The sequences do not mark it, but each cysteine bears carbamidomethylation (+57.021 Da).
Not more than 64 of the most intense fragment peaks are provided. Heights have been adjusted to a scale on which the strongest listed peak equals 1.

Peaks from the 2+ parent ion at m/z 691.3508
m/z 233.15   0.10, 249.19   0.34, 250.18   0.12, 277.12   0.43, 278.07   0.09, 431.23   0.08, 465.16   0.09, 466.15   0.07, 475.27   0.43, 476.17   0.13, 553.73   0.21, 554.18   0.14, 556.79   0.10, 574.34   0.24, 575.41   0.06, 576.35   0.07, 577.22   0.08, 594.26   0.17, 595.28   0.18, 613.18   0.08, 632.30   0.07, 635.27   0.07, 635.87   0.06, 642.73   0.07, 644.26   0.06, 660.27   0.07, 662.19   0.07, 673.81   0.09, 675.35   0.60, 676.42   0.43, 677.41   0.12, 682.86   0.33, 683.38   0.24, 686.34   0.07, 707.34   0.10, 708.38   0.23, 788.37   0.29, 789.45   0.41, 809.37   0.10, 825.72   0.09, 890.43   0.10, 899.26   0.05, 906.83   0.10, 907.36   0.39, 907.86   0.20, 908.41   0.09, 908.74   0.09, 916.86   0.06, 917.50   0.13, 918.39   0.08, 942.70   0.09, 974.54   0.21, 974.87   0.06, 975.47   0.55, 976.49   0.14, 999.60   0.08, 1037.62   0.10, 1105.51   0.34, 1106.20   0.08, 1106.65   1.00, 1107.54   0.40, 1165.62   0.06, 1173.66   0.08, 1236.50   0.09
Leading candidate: LYMGEITVEQAK [high, 99%]
Modifications: none
Formula: C61H100N14O20S
Mass error: -6.4 ppm
Explained intensity: 37%
Backbone bonds with an ion: 8 of 11
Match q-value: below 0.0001
Protein: phosphoenolpyruvate carboxylase (AB1Y20_013305, A0AB34IN59)
Observed mass: 1380.687 Da
Assigned peaks:
m/z 233.15   0.10 <none>, 249.19   0.34 <a2>, 250.18   0.12 <none>, 277.12   0.43 <b2>, 278.07   0.09 <none>, 431.23   0.08 <none>, 465.16   0.09 <b4>, 466.15   0.07 <none>, 475.27   0.43 <y4>, 476.17   0.13 <y4 iso1>, 553.73   0.21 <none>, 554.18   0.14 <none>, 556.79   0.10 <none>, 574.34   0.24 <y5>, 575.41   0.06 <y5 iso1>, 576.35   0.07 <b5-H2O>, 577.22   0.08 <b5-NH3>, 594.26   0.17 <b5>, 595.28   0.18 <none>, 613.18   0.08 <none>, 632.30   0.07 <none>, 635.27   0.07 <y11²⁺>, 635.87   0.06 <none>, 642.73   0.07 <none>, 644.26   0.06 <none>, 660.27   0.07 <none>, 662.19   0.07 <none>, 673.81   0.09 <none>, 675.35   0.60 <y6>, 676.42   0.43 <none>, 677.41   0.12 <none>, 682.86   0.33 <none>, 683.38   0.24 <none>, 686.34   0.07 <none>, 707.34   0.10 <b6>, 708.38   0.23 <none>, 788.37   0.29 <y7>, 789.45   0.41 <none>, 809.37   0.10 <none>, 825.72   0.09 <none>, 890.43   0.10 <none>, 899.26   0.05 <none>, 906.83   0.10 <none>, 907.36   0.39 <b8>, 907.86   0.20 <none>, 908.41   0.09 <none>, 908.74   0.09 <none>, 916.86   0.06 <none>, 917.50   0.13 <y8>, 918.39   0.08 <y8 iso1>, 942.70   0.09 <none>, 974.54   0.21 <y9>, 974.87   0.06 <none>, 975.47   0.55 <none>, 976.49   0.14 <none>, 999.60   0.08 <none>, 1037.62   0.10 <none>, 1105.51   0.34 <y10>, 1106.20   0.08 <none>, 1106.65   1.00 <none>, 1107.54   0.40 <none>, 1165.62   0.06 <none>, 1173.66   0.08 <none>, 1236.50   0.09 <none>

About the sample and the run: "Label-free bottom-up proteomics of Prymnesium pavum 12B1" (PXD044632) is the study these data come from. Origin (species): Prymnesium parvum. Recorded for this sample: strain: 12B1; material: lyophilized cell pellet; extract: tryptic peptides (urea/SDS lysate). Enzymatic digestion was performed using trypsin. Peptides were fragmented with CID and the spectra were recorded on Orbitrap Fusion. Expect fragment mass errors of up to 0.5 m/z.